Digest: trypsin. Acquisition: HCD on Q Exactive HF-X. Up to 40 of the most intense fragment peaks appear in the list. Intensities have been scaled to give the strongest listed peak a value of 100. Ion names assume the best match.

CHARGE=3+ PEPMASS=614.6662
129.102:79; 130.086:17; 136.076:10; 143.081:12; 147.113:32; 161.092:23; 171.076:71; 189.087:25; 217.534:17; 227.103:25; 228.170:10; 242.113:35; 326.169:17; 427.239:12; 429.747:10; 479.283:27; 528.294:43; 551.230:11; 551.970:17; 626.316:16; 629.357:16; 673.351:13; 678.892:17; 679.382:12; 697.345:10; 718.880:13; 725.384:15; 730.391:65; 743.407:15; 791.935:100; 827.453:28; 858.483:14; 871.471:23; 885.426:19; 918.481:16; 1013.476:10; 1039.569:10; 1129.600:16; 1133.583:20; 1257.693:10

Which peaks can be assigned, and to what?
y1 147.11
y7 730.39
y8 858.48
y8^2 429.75
y9^2 479.28
y11 1129.60
y12 1257.69
y12^2 629.36
y13^2 678.89
y14^2 743.41
y15^2 791.94
y15^3 528.29
y16^2 827.45
y16^3 551.97
b2 189.09
b9 885.43
y1-18 129.10
y1-17 130.09
y2-18 228.17
b2-18 171.08
b3-18 242.11
a2 161.09
int. PE 227.10
int. PEV 326.17
int. PEVKGD 626.32

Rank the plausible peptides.
TSAPEVKGDVKGPQMAVK [confident, 99%]